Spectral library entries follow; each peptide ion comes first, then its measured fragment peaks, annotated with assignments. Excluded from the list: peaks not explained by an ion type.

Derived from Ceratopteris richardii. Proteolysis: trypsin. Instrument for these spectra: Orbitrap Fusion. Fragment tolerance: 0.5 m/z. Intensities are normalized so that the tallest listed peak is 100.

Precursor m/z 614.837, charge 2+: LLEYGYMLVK
199.2=11 a2
227.1=17 b2
356.2=11 b3
359.2=7 y3
490.3=10 y4
501.3=6 b4-H2O
519.2=18 b4
558.5=14 y9 2+
576.4=6 b5
605.6=79 p-H2O 2+
653.3=12 y5
710.4=30 y6
711.4=11 y6 iso1
873.5=51 y7
874.4=21 y7 iso1
983.5=6 b8
984.4=8 y8-H2O
1002.5=100 y8
1003.5=44 y8 iso1
1082.5=15 b9
Probability: 0.99